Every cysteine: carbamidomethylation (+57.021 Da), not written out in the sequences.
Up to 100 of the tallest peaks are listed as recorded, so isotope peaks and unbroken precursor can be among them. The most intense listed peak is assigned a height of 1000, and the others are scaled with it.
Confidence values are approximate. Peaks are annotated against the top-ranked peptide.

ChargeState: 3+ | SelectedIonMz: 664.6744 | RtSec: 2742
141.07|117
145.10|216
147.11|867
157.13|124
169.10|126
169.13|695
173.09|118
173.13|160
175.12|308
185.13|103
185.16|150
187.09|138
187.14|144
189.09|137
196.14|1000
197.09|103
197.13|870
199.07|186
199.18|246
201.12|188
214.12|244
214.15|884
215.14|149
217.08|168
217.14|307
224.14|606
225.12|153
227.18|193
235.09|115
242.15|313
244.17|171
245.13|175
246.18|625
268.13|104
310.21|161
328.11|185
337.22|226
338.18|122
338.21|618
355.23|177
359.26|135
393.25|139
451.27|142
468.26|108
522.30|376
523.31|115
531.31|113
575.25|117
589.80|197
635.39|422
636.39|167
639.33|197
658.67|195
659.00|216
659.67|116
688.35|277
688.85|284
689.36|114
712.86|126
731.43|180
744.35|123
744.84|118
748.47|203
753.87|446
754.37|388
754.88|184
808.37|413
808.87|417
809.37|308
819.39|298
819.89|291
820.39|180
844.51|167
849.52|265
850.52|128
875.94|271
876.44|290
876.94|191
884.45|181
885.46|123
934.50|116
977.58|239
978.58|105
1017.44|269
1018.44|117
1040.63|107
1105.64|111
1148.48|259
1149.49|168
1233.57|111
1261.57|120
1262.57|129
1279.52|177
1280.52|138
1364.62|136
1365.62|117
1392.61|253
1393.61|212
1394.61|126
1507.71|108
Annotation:
147.11 → y1
214.15 → a2
224.14 → b2-18
225.12 → b2-17
242.15 → b2
244.17 → y4(2+)
246.18 → y2
337.22 → b3-18
338.21 → b3-17
355.23 → b3
359.26 → y3
468.26 → b4-18
658.67 → precursor-18(3+)
659.00 → precursor-18(3+) isotope
688.35 → y11(2+)
688.85 → y11(2+) isotope
689.36 → y11(2+) 2nd isotope
744.35 → b7-17
753.87 → y12(2+)
754.37 → y12(2+) isotope
754.88 → y12(2+) 2nd isotope
808.37 → b13-18(2+)
808.87 → b13-18(2+) isotope
809.37 → b13-18(2+) 2nd isotope
819.39 → y13(2+)
819.89 → y13(2+) isotope
820.39 → y13(2+) 2nd isotope
875.94 → y14(2+)
876.44 → y14(2+) isotope
876.94 → y14(2+) 2nd isotope
Suggested sequence: QLLMMSGFDRYYQIVK
Confidence: confident, 99%
Next best: none close
Mods: none
Calculated mass: 1991.0009 Da
Cleavages seen: 8 of 15
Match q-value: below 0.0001
Source protein: Aspartate--tRNA ligase (aspS, B6EGJ1)
Residues: 199-214
Observed mass: 1991.001 Da
Residues the ladder does not order: Q1-L2, S6-Y12
Looks chimeric with: VNPSTTTSVQQTLLAIYR, charge 3, m/z 664.70; its peaks: y1 175.12, b2 214.12, y2 338.18, y3 451.27, y4 522.30, y5 635.39, y6 748.47, y7 849.52, y8 977.58, y9 1105.64

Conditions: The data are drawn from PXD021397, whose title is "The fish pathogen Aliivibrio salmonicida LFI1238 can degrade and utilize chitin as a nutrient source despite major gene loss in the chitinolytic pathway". The material is from Aliivibrio salmonicida LFI1238. Experimental condition: strain: LFI1238; medium: minimal medium with 1% beta-chitin as sole carbon source; time: mid-exponential phase. The proteins underwent trypsin digestion. Acquisition: HCD on Q Exactive.